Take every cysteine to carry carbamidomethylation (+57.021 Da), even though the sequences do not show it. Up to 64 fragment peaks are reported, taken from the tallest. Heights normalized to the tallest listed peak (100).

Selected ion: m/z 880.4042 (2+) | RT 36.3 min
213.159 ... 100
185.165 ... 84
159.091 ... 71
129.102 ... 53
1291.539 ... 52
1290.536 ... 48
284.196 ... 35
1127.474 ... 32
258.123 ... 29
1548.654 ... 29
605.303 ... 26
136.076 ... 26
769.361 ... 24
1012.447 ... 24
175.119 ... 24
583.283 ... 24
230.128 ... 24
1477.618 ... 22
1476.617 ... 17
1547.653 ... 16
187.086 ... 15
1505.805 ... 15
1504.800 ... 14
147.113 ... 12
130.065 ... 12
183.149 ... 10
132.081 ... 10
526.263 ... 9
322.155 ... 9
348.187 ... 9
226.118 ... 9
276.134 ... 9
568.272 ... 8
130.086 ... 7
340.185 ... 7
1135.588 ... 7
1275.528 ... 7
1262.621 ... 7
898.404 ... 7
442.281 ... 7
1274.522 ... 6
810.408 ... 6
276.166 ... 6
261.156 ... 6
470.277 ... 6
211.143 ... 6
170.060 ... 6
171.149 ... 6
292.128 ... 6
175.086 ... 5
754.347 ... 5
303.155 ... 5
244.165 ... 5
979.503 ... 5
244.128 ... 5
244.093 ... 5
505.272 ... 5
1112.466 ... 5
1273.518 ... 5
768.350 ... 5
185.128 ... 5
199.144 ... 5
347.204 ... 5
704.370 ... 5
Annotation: no ion series assigned
Best candidate: none found

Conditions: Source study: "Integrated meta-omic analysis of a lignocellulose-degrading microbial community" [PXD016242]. The protease here was trypsin. Measured on Q Exactive (HCD).